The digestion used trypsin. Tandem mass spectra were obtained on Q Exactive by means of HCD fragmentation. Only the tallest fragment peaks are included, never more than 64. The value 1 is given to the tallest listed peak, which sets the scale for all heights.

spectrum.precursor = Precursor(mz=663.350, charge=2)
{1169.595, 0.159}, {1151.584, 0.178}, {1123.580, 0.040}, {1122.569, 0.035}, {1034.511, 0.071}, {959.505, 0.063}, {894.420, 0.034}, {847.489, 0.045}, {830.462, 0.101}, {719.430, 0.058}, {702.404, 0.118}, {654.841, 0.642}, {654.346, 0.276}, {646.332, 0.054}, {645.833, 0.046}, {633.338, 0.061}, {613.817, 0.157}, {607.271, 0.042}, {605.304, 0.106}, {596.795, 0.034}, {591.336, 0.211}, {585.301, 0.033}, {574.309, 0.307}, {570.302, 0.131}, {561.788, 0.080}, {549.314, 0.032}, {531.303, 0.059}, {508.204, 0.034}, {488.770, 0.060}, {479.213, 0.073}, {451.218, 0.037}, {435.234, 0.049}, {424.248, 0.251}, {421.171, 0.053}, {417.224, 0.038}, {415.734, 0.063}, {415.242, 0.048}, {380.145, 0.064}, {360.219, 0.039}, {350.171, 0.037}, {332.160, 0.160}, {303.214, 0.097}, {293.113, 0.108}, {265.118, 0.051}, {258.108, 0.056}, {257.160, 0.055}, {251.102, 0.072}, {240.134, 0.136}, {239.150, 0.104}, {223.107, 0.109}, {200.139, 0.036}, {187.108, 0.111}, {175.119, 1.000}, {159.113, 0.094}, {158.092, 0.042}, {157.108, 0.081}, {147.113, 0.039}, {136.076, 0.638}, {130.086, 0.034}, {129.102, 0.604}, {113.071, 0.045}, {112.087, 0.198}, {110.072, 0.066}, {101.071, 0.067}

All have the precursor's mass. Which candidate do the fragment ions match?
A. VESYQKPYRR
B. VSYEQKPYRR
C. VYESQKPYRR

B, namely VSYEQKPYRR. b and y ions matched in the spectrum: 10 for A, 14 for B and 10 for C.

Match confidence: 0.90
Annotation: 101.07 = immonium Q, 112.09 = immonium R-NH3, 136.08 = immonium Y, 157.11 = y1-H2O, 158.09 = y1-NH3, 159.11 = a2, 175.12 = y1, 187.11 = b2, 223.11 = internal-SY-CO, 251.10 = internal-SY, 257.16 = internal-QK, 258.11 = internal-EQ, 265.12 = internal-YE-CO, 293.11 = internal-YE, 332.16 = b3-H2O, 350.17 = b3, 360.22 = y5 2+, 380.15 = internal-SYE, 415.73 = y6-NH3 2+, 417.22 = internal-PYR, 421.17 = internal-YEQ, 424.25 = y6 2+, 451.22 = a4, 479.21 = b4, 488.77 = y7 2+, 508.20 = internal-SYEQ, 561.79 = y8-NH3 2+, 570.30 = y8 2+, 574.31 = y4-NH3, 591.34 = y4, 605.30 = y9-NH3 2+, 607.27 = b5, 613.82 = y9 2+, 654.35 = parent-H2O 2+, 654.84 = parent-NH3 2+, 702.40 = y5-NH3, 719.43 = y5, 830.46 = y6-NH3, 847.49 = y6, 959.51 = y7-NH3, 1122.57 = y8-NH3, 1123.58 = y8-NH3 isotope, 1151.58 = b9